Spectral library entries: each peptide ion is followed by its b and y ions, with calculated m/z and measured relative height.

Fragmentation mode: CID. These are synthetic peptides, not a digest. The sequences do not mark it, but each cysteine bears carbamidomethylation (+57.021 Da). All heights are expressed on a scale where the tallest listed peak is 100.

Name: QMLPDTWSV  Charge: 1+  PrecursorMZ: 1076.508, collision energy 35
704.3250 [100] y6;
817.4091 [35] y7;
872.3971 [34] b7;
686.3178 [19] b6;
959.4291 [19] b8;
585.2701 [4] b5;
373.1904 [3] b3;
492.2453 [1] y4

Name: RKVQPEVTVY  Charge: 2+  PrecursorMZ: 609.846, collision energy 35
519.3087 [100] b9++;
469.7745 [32] b8++;
837.4941 [21] b7;
512.3303 [14] b4;
419.2507 [11] b7++;
707.3610 [6] y6;
938.5418 [6] b8;
281.1496 [5] y2;
738.4257 [5] b6;
384.2718 [3] b3;
531.7951 [3] y9++;
382.1973 [2] y3;
481.2657 [2] y4;
1037.6102 [2] b9;
369.7165 [1] b6++

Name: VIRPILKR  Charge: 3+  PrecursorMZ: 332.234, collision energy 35
448.3136 [100] y7++;
391.7716 [68] y6++;
185.1341 [21] b3++;
303.2139 [18] y2;
416.2980 [13] y3;
175.1190 [12] y1;
313.7210 [8] y5++;
579.3977 [8] b5;
213.1598 [4] b2;
369.2609 [4] b3;
208.6526 [3] y3++;
290.2025 [2] b5++;
626.4348 [2] y5;
346.7445 [1] b6++;
466.3136 [1] b4;
692.4818 [1] b6